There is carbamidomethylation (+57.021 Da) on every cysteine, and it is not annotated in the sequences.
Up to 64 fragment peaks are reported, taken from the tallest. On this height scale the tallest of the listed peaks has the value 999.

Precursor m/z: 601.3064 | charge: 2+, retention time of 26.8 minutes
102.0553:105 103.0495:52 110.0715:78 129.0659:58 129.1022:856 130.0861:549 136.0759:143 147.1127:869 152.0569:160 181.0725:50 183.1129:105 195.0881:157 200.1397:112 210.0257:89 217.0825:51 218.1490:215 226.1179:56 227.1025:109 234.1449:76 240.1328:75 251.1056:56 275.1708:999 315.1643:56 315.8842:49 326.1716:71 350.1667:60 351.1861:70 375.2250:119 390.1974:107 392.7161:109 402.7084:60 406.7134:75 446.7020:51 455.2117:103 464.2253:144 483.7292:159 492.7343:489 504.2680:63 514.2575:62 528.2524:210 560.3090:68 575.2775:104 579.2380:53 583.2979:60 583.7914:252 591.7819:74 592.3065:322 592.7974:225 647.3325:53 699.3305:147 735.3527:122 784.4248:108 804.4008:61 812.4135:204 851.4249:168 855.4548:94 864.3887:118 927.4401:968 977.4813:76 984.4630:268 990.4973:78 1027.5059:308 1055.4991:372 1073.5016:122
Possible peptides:
#1 GHRGFSGLDGAK	secure, 99%
PTMs: none; Elemental formula: C51H80N18O16; Theoretical neutral mass: 1200.6000 Da; Share of listed intensity explained: 75%; Backbone bonds with an ion: 9 of 11; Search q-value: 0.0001; Source protein: Collagen alpha-1(I) chain (COL1A1, P02452); Protein's organism: Homo sapiens; Observed mass: 1200.598 Da
Peaks accounted for:
ion	m/z
y1	147.11
y2	218.15
y3	275.17
y4	390.20
y6	560.31
y7	647.33
y9	851.42
y10²⁺	504.27
b2	195.09
b3	351.19
b7	699.33
b7²⁺	350.17
b8	812.41
b8²⁺	406.71
b9	927.44
b9²⁺	464.23
b10	984.46
b10²⁺	492.73
b11	1055.50
b11²⁺	528.25
y1-H2O	129.10
y1-NH3	130.09
y2-H2O	200.14
y7-H2O²⁺	315.16
y10-NH3	990.50
b10-H2O²⁺	483.73
a8	784.42
a11	1027.51
p-H2O²⁺	592.31
p-NH3²⁺	592.80
internal GA	129.07
imm. H	110.07

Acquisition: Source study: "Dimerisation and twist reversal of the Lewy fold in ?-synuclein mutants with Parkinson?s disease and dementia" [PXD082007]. Sample origin: Homo sapiens. The sample: material: brain; extract: sarkosyl-insoluble fraction; method: label-free LC-MS/MS, Q Exactive Plus. Proteins were subjected to digestion with trypsin. Fragmented by HCD.